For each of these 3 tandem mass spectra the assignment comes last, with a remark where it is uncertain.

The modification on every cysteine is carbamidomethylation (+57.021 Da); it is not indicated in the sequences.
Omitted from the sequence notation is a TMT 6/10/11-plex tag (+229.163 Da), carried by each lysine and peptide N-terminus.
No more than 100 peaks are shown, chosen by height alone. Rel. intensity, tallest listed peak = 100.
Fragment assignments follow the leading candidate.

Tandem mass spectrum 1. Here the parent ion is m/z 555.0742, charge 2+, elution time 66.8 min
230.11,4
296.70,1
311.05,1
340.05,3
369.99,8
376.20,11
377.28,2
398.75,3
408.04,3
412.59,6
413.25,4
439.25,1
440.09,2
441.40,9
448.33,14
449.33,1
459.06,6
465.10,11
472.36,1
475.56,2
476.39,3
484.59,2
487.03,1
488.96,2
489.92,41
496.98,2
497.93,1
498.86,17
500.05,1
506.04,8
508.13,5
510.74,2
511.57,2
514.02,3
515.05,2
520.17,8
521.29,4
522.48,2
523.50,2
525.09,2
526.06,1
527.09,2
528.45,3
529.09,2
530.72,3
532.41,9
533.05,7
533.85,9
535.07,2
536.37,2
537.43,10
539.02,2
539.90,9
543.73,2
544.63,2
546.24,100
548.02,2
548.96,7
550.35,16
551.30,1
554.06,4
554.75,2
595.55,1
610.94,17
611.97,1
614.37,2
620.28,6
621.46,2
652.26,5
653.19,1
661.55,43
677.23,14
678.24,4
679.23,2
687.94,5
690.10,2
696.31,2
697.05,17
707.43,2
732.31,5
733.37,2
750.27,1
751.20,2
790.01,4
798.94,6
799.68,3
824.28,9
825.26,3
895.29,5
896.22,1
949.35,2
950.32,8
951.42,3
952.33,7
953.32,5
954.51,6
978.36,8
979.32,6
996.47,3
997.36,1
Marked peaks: no ion series assigned
Matches: no confident match
Observed mass: 1108.134 Da

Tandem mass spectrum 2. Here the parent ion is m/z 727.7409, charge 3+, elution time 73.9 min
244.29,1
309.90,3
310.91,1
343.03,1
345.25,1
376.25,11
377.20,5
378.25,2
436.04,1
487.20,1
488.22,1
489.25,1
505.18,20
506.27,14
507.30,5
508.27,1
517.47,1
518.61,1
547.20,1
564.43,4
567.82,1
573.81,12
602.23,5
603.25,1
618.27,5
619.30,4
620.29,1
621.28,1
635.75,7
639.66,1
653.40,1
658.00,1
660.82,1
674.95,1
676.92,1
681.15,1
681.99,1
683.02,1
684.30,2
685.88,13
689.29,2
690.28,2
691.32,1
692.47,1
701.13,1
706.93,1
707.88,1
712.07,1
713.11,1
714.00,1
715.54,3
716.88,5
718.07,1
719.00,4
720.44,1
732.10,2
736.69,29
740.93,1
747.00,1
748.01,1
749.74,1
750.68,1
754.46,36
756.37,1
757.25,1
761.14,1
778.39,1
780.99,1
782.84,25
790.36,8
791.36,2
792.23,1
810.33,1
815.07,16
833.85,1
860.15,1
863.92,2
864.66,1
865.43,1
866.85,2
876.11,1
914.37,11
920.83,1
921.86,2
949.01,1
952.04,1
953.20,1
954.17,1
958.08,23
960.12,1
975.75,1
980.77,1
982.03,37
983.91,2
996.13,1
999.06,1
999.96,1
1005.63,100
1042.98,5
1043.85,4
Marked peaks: no ion series assigned
Matches: none found
Observed mass: 2180.201 Da

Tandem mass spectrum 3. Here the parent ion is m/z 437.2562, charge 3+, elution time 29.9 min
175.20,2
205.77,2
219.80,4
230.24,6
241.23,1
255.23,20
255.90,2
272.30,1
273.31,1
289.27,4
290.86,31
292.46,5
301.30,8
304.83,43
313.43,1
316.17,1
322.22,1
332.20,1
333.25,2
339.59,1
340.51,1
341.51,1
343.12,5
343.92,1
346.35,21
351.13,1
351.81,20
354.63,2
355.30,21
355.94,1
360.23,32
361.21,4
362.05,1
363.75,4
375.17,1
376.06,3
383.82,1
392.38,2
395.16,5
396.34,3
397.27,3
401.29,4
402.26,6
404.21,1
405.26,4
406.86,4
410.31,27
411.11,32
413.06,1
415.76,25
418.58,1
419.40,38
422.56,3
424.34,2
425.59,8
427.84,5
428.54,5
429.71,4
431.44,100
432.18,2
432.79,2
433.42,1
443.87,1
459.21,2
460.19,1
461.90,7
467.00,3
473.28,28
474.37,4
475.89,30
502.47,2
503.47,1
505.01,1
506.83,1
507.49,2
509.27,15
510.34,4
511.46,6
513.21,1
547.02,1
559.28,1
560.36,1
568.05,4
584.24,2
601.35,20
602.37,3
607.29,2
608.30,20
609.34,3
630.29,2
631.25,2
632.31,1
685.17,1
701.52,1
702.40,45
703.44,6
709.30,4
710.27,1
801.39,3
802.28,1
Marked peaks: no ion series assigned
Matches: no peptide assigned
Observed mass: 1308.747 Da

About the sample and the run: Organism(s): Mus musculus. Digested with trypsin. Fragmentation: CID. Fragment masses are of low resolution, good to about 0.5 m/z.